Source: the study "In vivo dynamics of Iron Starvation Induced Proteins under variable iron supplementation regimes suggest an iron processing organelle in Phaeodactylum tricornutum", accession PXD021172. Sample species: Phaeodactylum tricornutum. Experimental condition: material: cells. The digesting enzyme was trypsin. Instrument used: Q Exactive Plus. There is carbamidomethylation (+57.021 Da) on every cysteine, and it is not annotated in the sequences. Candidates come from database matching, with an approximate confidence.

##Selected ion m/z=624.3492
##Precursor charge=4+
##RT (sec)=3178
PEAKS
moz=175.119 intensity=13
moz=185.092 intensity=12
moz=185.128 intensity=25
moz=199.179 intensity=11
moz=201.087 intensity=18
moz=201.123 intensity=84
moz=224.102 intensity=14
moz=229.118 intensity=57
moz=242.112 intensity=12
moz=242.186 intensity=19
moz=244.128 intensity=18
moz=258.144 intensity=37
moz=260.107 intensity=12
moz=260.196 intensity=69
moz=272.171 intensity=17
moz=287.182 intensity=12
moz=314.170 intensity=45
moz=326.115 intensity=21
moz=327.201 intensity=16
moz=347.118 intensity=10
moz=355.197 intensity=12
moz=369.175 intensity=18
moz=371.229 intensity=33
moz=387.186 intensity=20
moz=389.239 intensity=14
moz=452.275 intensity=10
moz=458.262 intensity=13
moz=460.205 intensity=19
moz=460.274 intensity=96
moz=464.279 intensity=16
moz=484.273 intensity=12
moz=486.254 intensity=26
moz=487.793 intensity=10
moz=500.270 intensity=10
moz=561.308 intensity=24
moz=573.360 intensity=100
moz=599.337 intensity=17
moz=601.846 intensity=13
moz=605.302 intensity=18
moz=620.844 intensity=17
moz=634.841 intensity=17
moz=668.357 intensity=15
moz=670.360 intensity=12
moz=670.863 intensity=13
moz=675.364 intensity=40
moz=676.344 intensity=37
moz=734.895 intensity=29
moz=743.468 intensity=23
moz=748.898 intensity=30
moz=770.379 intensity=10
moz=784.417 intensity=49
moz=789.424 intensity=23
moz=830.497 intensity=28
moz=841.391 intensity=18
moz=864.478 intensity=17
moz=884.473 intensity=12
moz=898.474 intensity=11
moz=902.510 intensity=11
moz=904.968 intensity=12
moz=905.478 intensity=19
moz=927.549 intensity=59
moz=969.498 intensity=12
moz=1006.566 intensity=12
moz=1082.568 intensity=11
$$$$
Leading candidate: VETGVIKPGIHAM[Oxidation]FAPSGIIAEIK, secure
Modified residues: oxidation on M13 | Chemical formula: C114H188N28O32S | Calculated mass: 2493.3665 Da | Bonds covered: 16 of 23 | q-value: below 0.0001 | Protein: Elongation factor 1 alpha (Q5EUA2) | Precursor neutral mass: 2493.368 Da | Residues the ladder does not order: V1-E2, T3-G4, P8-A12, I23-K24
Matched peaks: 260.196 -> y2, 389.239 -> y3, 460.274 -> y4, 573.360 -> y5, 287.182 -> y5^2, 743.468 -> y7, 830.497 -> y8, 927.549 -> y9, 464.279 -> y9^2, 884.473 -> y17^2, 229.118 -> b2, 387.186 -> b4, 486.254 -> b5, 599.337 -> b6, 601.846 -> b12^2, 675.364 -> b13^2, 748.898 -> b14^2, 784.417 -> b15^2, 904.968 -> b18^2, 242.186 -> y2-H2O, 371.229 -> y3-H2O, 369.175 -> b4-H2O, 864.478 -> b9-NH3, 201.123 -> a2, 458.262 -> a5, 185.092 -> PS internal, 185.128 -> IA internal, 201.087 -> AE internal, 224.102 -> PSG-H2O internal, 242.112 -> PSG internal, 258.144 -> TGV internal, 314.170 -> IAE internal, 355.197 -> PSGI internal